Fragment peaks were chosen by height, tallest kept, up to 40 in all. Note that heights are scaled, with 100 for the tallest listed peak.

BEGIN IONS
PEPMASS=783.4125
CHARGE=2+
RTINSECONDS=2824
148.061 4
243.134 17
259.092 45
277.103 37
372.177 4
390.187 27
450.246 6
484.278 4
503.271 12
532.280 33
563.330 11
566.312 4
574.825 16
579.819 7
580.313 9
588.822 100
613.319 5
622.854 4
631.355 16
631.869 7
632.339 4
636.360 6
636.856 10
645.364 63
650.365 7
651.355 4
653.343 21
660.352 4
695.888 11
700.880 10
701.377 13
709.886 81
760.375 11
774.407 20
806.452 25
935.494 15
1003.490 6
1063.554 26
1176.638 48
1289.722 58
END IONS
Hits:
  LHAQLSGVEQLLEE	high
Formula: C68H112N18O24; Cleavages seen: 9 of 13; Neutral mass: 1564.810 Da; Residues the ladder does not order: L1-Q4, G7-V8
Ion assignments: 148.06 -> y1; 243.13 -> int(LE); 259.09 -> y2-H2O; 277.10 -> y2; 372.18 -> y3-H2O; 390.19 -> y3; 450.25 -> b4; 484.28 -> int(EQLL); 503.27 -> y4; 532.28 -> b10^2; 563.33 -> b5; 579.82 -> b11-H2O^2; 580.31 -> b11-NH3^2; 588.82 -> b11^2; 613.32 -> y5-H2O; 636.36 -> b12-H2O^2; 636.86 -> b12-NH3^2; 645.36 -> b12^2; 650.37 -> b6; 700.88 -> b13-H2O^2; 701.38 -> b13-NH3^2; 709.89 -> b13^2; 760.38 -> y6; 774.41 -> prec-H2O^2; 806.45 -> b8; 935.49 -> b9; 1003.49 -> y9; 1063.55 -> b10; 1176.64 -> b11; 1289.72 -> b12

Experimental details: Frag. method: HCD. These are synthetic peptides, not a digest.